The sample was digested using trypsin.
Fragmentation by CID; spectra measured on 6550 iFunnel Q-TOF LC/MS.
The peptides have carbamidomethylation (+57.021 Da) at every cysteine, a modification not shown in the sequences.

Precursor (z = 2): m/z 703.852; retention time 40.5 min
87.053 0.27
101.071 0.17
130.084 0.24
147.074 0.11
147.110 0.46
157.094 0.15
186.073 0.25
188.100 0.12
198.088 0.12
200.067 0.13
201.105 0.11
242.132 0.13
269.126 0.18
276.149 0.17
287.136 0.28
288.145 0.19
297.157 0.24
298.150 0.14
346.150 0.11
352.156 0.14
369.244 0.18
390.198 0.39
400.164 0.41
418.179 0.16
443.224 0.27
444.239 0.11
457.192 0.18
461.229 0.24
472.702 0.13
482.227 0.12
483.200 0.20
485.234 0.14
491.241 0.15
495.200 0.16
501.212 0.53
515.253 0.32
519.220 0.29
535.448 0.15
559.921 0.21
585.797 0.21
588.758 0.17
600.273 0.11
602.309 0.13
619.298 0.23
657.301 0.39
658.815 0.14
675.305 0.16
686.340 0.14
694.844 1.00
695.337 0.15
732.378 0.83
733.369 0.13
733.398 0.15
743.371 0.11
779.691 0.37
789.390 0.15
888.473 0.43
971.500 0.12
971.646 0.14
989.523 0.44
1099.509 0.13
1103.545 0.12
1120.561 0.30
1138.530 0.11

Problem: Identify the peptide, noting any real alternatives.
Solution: AGGTMTGVLSAANEK
How sure: almost certain, 99%

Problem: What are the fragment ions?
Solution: 101.07 is a(2) | 130.08 is y(1)-NH3 | 147.11 is y(1) | 269.13 is b(4)-H2O | 276.15 is y(2) | 287.14 is b(4) | 390.20 is y(3) | 400.16 is b(5)-H2O | 418.18 is b(5) | 443.22 is y(4)-H2O | 461.23 is y(4) | 501.21 is b(6)-H2O | 515.25 is y(5)-NH3 | 519.22 is b(6) | 602.31 is y(12)-H2O++ | 619.30 is y(6) | 657.30 is b(8)-H2O | 675.31 is b(8) | 694.84 is precursor-H2O++ | 695.34 is precursor-NH3++ | 732.38 is y(7) | 888.47 is y(9) | 971.50 is y(10)-H2O | 989.52 is y(10) | 1103.55 is y(11)-NH3 | 1120.56 is y(11)

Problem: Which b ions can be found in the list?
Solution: b4, b5, b6 and b8.

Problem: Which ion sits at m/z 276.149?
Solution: m/z 276.149 is identified as y(2), representing the last 2 residues (EK), charge 1+.

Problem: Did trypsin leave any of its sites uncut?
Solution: There are none.

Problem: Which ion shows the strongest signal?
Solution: That's precursor-H2O++ at m/z 694.844, in other words the whole peptide after loss of water.